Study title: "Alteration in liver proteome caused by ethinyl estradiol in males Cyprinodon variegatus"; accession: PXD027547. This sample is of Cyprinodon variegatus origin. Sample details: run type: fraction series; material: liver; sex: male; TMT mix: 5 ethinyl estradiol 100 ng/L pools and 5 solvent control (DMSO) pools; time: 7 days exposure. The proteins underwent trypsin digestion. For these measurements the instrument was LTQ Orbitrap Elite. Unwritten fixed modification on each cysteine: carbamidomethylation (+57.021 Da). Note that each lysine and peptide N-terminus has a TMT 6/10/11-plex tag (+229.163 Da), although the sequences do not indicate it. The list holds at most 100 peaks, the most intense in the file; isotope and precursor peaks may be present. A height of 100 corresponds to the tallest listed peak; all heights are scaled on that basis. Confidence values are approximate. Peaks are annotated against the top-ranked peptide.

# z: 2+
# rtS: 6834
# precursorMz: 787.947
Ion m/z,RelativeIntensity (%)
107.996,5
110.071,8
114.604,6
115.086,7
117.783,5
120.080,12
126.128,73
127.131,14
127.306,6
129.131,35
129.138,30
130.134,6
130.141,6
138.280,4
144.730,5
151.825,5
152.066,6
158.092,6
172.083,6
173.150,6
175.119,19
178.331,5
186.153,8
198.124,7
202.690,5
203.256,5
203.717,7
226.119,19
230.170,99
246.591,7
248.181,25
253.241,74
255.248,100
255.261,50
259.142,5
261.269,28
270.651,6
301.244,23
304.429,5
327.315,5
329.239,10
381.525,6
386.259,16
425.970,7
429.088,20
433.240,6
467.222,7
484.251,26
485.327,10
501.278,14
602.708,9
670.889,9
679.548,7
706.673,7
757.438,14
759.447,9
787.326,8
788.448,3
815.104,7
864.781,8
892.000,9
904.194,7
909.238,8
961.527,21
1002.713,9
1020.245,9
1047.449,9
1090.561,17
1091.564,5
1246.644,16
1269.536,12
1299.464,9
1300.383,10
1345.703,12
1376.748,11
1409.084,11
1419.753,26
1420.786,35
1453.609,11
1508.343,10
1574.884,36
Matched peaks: 175.119 y1 +R, 501.278 y4 +PQT, 1090.561 y10, 1246.644 y12 +GV, 329.239 b1 +V, 386.259 b2 +G, 485.327 b3 +V, 757.438 b6 +GTN, 961.527 b8 +FG, 158.092 y1-NH3, 259.142 y2-NH3, 484.251 y4-NH3, 301.244 a1, 1574.884 precursor, 120.080 imm. F, 230.170 intact tag, 126.128 reporter, 127.131 reporter, 129.131 reporter, 129.138 reporter, 130.134 reporter, 130.141 reporter, 1091.564 y10 iso1
Peptide: VGVGTNFGLPQTR
Assignment confidence: 0.99
Competing matches: none in contention
Calculated monoisotopic mass: 1573.8779 Da | Cleavages seen: 7 of 12 | Precursor neutral mass: 1573.879 Da | Order not fixed by the main ion series: G4-N6, F7-G8, P10-T12